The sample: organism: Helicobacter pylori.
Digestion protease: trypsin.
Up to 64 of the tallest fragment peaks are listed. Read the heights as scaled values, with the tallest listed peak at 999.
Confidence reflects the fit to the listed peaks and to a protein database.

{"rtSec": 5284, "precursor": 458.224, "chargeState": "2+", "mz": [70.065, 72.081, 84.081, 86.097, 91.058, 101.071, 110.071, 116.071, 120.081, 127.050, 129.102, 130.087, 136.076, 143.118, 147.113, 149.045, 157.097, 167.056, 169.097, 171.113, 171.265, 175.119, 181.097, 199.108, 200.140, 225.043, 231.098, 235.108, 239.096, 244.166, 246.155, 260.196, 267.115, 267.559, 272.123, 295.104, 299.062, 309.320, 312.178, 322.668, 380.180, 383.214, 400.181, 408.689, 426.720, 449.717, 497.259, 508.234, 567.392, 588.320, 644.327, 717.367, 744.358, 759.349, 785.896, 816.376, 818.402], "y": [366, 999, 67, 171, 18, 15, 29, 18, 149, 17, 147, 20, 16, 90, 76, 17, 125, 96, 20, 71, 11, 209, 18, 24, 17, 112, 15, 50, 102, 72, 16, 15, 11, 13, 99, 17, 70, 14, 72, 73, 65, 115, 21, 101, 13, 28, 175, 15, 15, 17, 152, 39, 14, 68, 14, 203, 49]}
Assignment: VGDFNAHR
Confidence: 99%
Competing matches: n/a
Molecular formula: C39H58N14O12
Matched intensity: 61%
Bond coverage: 7 of 7
Order not fixed by the main ion series: none
Ion assignments: 72.081 -> immonium V | 110.071 -> immonium H | 120.081 -> immonium F | 129.102 -> a2 | 157.097 -> b2 | 175.119 -> y1 | 272.123 -> b3 | 312.178 -> y2 | 322.668 -> y5^2 | 380.180 -> y6^2 | 383.214 -> y3 | 400.181 -> y7-NH3^2 | 408.689 -> y7^2 | 449.717 -> prec-NH3^2 | 497.259 -> y4 | 644.327 -> y5 | 759.349 -> y6 | 816.376 -> y7